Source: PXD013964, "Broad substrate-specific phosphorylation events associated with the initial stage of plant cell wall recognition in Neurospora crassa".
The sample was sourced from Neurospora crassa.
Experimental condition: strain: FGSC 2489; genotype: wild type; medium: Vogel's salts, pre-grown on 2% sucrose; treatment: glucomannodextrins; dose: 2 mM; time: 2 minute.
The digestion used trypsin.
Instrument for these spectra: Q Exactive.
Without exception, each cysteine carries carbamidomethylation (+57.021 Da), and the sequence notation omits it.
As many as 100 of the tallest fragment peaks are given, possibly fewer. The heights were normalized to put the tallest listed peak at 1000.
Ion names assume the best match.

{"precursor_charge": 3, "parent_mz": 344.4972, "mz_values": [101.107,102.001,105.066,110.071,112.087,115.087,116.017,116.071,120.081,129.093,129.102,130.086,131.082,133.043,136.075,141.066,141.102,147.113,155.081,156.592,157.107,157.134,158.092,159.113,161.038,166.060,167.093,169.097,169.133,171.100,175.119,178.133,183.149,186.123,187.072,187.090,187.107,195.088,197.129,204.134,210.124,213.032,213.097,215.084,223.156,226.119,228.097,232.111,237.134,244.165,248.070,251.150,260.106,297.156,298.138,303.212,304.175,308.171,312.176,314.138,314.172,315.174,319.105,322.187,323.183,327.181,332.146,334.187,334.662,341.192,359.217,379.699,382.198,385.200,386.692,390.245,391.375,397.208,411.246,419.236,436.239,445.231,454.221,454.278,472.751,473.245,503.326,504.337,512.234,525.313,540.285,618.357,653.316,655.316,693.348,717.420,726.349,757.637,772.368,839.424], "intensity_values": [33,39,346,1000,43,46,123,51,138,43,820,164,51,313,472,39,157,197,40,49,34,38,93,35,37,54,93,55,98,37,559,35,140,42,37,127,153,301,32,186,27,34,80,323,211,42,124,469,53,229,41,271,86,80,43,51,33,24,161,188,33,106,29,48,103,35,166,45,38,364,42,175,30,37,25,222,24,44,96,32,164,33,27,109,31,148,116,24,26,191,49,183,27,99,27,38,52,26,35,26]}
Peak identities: y1 at 147.113, y2 at 204.134, y3 at 341.192, y3++ at 171.100, y4 at 454.278, y5 at 525.313, y7++ at 386.692, b2 at 260.106, y1-H2O at 129.102, y1-NH3 at 130.086, y2-H2O at 186.123, y2-NH3 at 187.107, y3-H2O at 323.183, y6-NH3++ at 334.662, a1 at 133.043, a2 at 232.111, internal IHG at 308.171, internal SCA at 319.105, internal AIH at 322.187, immonium K at 101.107, immonium H at 110.071
Assignment: CVSCAIHGK, 99%
Elemental formula: C41H70N14O13S2
Error: +0.9 ppm
Bonds covered: 6 of 8
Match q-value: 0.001
Source protein: Small ribosomal subunit protein eS26 (rps-26, P21772)
Location: 74-82
Measured neutral mass: 1030.470 Da